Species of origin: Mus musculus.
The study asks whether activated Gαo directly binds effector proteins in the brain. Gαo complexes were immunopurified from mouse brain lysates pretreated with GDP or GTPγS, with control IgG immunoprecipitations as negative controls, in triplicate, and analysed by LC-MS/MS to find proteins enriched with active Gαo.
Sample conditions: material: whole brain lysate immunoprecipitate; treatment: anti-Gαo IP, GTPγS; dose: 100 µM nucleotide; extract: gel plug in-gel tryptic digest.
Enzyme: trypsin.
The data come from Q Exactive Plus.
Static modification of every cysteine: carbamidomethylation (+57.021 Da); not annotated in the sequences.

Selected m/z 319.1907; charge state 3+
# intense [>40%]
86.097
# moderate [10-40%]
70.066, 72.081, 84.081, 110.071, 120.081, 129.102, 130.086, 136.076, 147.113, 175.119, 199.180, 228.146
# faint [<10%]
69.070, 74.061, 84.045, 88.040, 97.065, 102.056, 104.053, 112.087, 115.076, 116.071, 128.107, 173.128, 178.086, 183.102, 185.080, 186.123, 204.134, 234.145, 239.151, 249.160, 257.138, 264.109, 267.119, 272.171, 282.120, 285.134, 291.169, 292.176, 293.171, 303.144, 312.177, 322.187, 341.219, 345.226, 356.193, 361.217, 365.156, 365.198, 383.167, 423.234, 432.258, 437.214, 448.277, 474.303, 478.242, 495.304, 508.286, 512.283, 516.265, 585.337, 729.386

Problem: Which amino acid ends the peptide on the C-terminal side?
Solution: Residue: lysine (K).

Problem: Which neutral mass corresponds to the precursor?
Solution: By the relation M = (m/z − 1.00728) × 3, M is 954.550 Da.

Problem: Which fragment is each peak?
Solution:
mz,ion
147.113,y1
74.061,y1²⁺
234.145,y2
448.277,y4
585.337,y5
293.171,y5²⁺
729.386,y7
365.198,y7²⁺
508.286,b5
129.102,y1-H2O
130.086,y1-NH3
356.193,y7-H2O²⁺
199.180,a2
264.109,int(GSH-H2O)
282.120,int(GSH)
383.167,int(GSHT)
84.081,imm K-NH3
86.097,imm L/I
110.071,imm H

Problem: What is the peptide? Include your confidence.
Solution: LIGSHTISK, high, 99%

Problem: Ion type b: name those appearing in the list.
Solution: b5.

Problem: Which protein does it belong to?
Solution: E3 ubiquitin-protein ligase UBR4 (Ubr4, A2AN08), residues 3562 to 3570.

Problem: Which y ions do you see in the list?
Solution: y1, y2, y4, y5 and y7.

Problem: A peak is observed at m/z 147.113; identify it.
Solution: The signal at m/z 147.113 corresponds to y1, namely the last residue (K), charge 1+.